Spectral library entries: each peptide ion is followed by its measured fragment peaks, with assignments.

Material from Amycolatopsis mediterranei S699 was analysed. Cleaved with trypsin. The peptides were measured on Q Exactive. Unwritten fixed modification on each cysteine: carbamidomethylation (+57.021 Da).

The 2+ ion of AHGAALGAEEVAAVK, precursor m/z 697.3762
110.071 11 imm(H)
129.102 20 y1-H2O+
130.086 12 y1-NH3+
131.081 5
136.075 4
143.117 3 int(LG-CO)
147.113 21 y1+
159.076 4
166.060 14
171.112 3 int(LG)
173.678 4
175.119 4
178.053 5
181.108 19 a2+
185.165 5
192.076 19
202.118 12
209.103 100 b2+
209.124 6
210.024 22
213.160 5
230.113 6
245.076 4
246.180 14 y2+
266.125 26 b3+
317.217 14 y3+
319.148 4 b4-H2O+
337.161 18 b4+
350.134 5
367.172 4
387.150 4 int(GAEE)
388.253 13 y4+
408.198 21 b5+
454.215 12 b10++
486.231 5
493.288 4 a6+
503.752 6 b11++
521.279 23 b6+
539.261 4 b12++
661.854 26 y14++
668.344 7
679.855 36
732.340 13
873.470 36 y9+
905.461 6
907.421 15 b10+
986.542 19 y10+
1002.486 5
1057.582 24 y11+
1058.603 4
1077.522 7 b12+
1128.619 6 y12+
1148.558 5 b13+
1164.621 12
1185.641 51 y13+
1247.621 6 b14+
Certainty: 0.99

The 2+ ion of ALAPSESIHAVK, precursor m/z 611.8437
86.097 47 imm(L/I)
110.072 5 imm(H)
121.494 5
129.102 15 y1-H2O+
136.075 8
141.102 21 int(AP-CO)
147.113 18 y1+
157.133 57 a2+
169.097 36 int(AP)
175.119 10
178.053 30
185.128 100 b2+
185.163 5
209.289 18
210.024 14
211.145 5
228.134 6
249.159 8
256.165 24 b3+
317.217 6 y3+
454.276 9 y4+
484.264 97 y9++
519.783 23 y10++
654.384 9
686.390 7
722.344 15
783.435 10 y7+
821.405 17
832.371 16
870.467 41 y8+
897.476 13
946.455 6
954.504 23
967.518 75 y9+
1038.566 16 y10+
Certainty: 0.99

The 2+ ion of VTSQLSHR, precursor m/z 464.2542
72.081 100 imm(V)
74.060 9 imm(T)
84.081 9
101.072 8 imm(Q)
125.073 7
128.107 30
129.102 9
173.128 62 a2+
175.120 30 y1+
183.114 10 b2-H2O+
201.124 39 b2+
207.915 43
216.099 11 int(SQ)
288.191 8
312.173 8
355.694 9
364.698 13
399.210 29 y3+
415.222 37
512.296 27 y4+
513.296 37
624.322 8
641.351 29
727.388 31 y6+
728.385 90
829.427 26
Certainty: 0.99

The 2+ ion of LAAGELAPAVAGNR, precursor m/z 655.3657
92.017 2
101.071 2 int(AG-CO)
120.081 8
129.066 3 int(AG)
129.102 9
157.134 15 a2+
157.146 2
173.127 2
175.118 7 y1+
178.054 3
183.113 2
185.128 22 b2+
185.164 8
187.071 3 int(GE)
187.144 3
191.118 3
197.128 3
201.122 4
208.740 6
210.025 16
213.159 2
215.139 2 int(EL-CO)
219.113 2
243.132 3 int(EL)
256.165 7 b3+
258.107 8 int(AGE)
300.154 11 int(GEL)
313.183 2 b4+
329.143 9 int(AAGE)
339.206 2
342.693 2 y7++
343.191 2
371.190 10 int(AGEL)
396.222 2 int(PAVAG)
397.207 7
414.233 7 a5+
417.218 6 y4+
424.217 7 b5-H2O+
425.226 2
434.185 2
442.228 14 b5+
468.246 3
510.294 2
513.265 9
516.286 3 y5+
527.318 2 a6+
534.267 2
555.310 7 b6+
574.352 7
587.323 2 y6+
667.348 3 y7-NH3+
673.415 6
684.378 100 y7+
755.414 42 y8+
795.404 2
811.355 3
868.502 28 y9+
869.490 7
902.535 3
997.525 8 y10+
1054.554 19 y11+
1097.528 3
1125.608 12 y12+
1126.587 3
Certainty: 0.99

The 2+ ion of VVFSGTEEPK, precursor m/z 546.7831
84.081 5 imm(K-NH3)
86.097 8
101.071 2
110.071 15
115.086 6
120.081 36 imm(F)
129.102 12 y1-H2O+
136.076 12
147.113 7 y1+
156.076 19
166.061 18
171.149 100 a2+
173.128 41
175.119 3
178.053 50
198.123 7
199.144 48 b2+
201.123 10
207.112 6 int(FS-CO)
208.603 7
219.149 2
223.155 13
226.118 22
226.155 4 y2-H2O+
234.123 20
235.108 6 int(FS)
244.165 35 y2+
251.149 49
267.107 5
272.171 2
285.118 7
297.154 9
320.159 6
355.195 9 y3-H2O+
373.207 3 y3+
390.186 5
410.240 3
414.158 3
419.238 6
422.248 4
438.710 3 y8-H2O++
439.205 13 y8-NH3++
447.718 65 y8++
485.197 8
502.248 3 y4+
504.197 2
511.288 10
598.279 11
610.342 10
633.247 4
633.350 2
651.265 6
660.321 20 y6+
669.318 33
674.310 14
729.340 2 y7-H2O+
739.353 6
747.349 32 y7+
780.341 8
797.367 7
843.491 48
876.397 8 y8-H2O+
894.420 88 y8+
993.472 3
Certainty: 0.99

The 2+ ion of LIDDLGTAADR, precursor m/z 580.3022
84.044 6
84.081 10
86.097 100 imm(L/I)
101.071 6
102.055 7
110.071 25
120.080 9
129.102 15
130.086 3
136.075 6
143.117 11
147.112 7
157.133 3
167.092 6
173.128 3
175.119 24 y1+
178.053 12
185.164 6
187.144 23
195.087 7
199.180 57 a2+
201.086 6
201.122 6
209.462 6
210.024 9
211.144 5
215.139 8
225.097 3
227.175 13 b2+
282.120 3
294.154 14
344.144 6 int(IDD)
381.184 7
432.201 9
450.208 21
454.240 3
457.227 9 b4+
464.223 14
468.218 11
482.231 12
518.280 4
533.266 3 y5+
535.295 10
545.281 14
553.308 28
563.291 49
571.817 6
572.276 7 y6-H2O+
573.271 5
590.288 23 y6+
591.290 23
631.354 3
703.371 10 y7+
704.375 16
763.396 3
817.419 8
818.406 9 y8+
819.403 14
889.457 12
933.428 20 y9+
934.428 55
945.458 3
946.461 19
1047.501 6
Certainty: 0.99